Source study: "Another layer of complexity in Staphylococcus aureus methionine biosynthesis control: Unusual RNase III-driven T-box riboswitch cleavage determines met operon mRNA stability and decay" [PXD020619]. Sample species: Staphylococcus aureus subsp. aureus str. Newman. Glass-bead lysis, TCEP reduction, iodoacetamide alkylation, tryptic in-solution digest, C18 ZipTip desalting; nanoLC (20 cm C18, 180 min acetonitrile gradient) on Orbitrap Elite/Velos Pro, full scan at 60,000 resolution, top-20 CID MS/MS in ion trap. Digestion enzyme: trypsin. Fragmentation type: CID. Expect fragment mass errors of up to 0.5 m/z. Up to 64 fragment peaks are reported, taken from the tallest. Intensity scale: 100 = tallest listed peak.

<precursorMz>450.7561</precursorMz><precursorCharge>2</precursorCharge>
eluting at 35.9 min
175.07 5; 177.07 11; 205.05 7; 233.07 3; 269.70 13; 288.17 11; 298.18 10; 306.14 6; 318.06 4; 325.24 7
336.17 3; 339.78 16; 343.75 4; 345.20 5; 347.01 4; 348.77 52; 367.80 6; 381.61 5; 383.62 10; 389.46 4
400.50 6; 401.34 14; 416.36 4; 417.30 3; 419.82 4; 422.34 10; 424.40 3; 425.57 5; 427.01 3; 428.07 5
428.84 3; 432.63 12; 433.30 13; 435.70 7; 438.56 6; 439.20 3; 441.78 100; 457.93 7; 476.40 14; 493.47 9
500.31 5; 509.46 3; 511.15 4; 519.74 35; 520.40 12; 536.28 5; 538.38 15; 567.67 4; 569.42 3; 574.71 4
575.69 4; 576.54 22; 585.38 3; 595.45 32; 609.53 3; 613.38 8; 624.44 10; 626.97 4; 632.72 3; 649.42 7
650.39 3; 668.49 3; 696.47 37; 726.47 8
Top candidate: GFTGHIIR (0.99)
Modifications: none
Formula: C41H65N13O10
Monoisotopic mass: 899.4977 Da
Mass error: -0.1 ppm
Backbone bonds with an ion: 7 of 7
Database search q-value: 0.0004
Protein match: FeS assembly protein SufD (sufD, A0A0H3KFA1)
Order not shown by the fragments: none
Fragment ions: 175.07 y1 | 401.34 y3 | 538.38 y4 | 269.70 y4++ | 595.45 y5 | 696.47 y6 | 348.77 y6++ | 422.34 y7++ | 205.05 b2 | 306.14 b3 | 500.31 b5 | 613.38 b6 | 726.47 b7 | 520.40 y4-H2O | 339.78 y6-H2O++ | 345.20 b4-H2O | 177.07 a2 | 585.38 a6 | 288.17 b3-H2O or y2 | 298.18 y5++ or b6-H2O++ | 441.78 precursor-H2O++